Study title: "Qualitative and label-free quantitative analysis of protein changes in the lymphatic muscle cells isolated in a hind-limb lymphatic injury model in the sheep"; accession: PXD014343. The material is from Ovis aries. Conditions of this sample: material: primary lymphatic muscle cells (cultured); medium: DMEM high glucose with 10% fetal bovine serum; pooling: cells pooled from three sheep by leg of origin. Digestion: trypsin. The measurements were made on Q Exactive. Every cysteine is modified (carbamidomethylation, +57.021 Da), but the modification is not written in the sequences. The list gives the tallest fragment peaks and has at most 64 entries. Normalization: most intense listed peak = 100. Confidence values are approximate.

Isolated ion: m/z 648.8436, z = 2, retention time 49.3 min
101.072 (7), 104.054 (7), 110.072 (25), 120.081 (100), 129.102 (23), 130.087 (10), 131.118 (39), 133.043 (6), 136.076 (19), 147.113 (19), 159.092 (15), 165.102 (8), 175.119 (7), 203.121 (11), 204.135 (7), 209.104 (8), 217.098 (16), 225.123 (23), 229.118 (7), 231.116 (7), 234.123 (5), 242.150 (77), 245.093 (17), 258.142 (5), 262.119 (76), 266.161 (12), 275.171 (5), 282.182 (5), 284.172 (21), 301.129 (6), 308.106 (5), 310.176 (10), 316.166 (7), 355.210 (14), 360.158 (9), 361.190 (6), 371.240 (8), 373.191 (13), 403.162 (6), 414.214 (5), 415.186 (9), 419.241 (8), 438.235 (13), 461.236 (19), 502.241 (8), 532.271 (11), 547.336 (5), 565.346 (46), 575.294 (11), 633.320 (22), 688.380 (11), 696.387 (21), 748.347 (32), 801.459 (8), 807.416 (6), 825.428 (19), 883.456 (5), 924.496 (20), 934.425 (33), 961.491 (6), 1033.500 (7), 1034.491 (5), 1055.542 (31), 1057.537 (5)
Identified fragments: immonium Q = 101.072, immonium M = 104.054, immonium H = 110.072, y1-H2O = 129.102, y1-NH3 = 130.087, y1 = 147.113, b2-NH3 = 225.123, b2 = 242.150, y2-H2O = 266.161, int PLA = 282.182, y2 = 284.172, y3 = 355.210, int MVE = 360.158, b3 = 373.191, int PLAH = 419.241, y5 = 565.346, y6 = 696.387, y7-H2O = 807.416, y7 = 825.428, y8 = 924.496, y9 = 1055.542
Sequence: LQMVEMPLAHK
Estimated confidence: 0.99
Not ruled out: none close
Modifications: none
Elemental formula: C57H97N15O15S2
Mass error: -0.3 ppm
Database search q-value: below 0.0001
Likely co-fragmented peptide: FNVWDTAGQEK (2+, m/z 647.81): b2 = 262.119, b3 = 361.190, y4 = 461.236, y5 = 532.271, y6 = 633.320, y7 = 748.347, y8 = 934.425, y9 = 1033.500